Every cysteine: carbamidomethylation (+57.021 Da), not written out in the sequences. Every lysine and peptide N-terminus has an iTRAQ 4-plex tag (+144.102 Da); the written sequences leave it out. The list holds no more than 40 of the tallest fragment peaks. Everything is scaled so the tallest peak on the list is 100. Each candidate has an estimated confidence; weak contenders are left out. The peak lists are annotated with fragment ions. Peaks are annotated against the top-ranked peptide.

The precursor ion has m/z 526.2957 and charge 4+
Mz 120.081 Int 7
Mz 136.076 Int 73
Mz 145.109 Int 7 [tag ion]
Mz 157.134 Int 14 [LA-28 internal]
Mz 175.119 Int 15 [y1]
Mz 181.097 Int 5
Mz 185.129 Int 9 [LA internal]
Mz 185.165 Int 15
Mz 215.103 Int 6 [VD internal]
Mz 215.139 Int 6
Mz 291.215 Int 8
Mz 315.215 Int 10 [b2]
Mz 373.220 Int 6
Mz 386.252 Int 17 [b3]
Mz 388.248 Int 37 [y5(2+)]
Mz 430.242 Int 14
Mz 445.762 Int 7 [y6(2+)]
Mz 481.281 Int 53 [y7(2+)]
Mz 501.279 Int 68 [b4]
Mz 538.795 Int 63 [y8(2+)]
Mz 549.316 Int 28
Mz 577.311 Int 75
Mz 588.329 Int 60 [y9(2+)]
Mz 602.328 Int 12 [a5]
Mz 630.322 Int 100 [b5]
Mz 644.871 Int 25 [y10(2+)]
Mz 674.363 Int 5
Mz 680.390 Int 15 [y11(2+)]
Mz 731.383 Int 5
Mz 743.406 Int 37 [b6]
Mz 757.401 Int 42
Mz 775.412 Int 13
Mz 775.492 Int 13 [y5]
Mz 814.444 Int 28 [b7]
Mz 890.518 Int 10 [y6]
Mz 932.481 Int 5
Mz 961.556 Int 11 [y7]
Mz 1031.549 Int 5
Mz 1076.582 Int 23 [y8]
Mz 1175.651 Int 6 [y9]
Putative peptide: GLADELALVDADTNKLR (99%)
Precursor error: -4.1 ppm
Explained intensity: 68%
Cleavages seen: 12 of 16
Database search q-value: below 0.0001
Observed mass: 2101.154 Da
Residues the ladder does not order: G1-L2, T13-L16

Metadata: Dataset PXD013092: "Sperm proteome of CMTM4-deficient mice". The sample under study is from Mus musculus. Recorded for this sample: material: sperm; itraq mix: Cmtm4 knockout and wild type. Cleaved with trypsin. MS instrument: Q Exactive.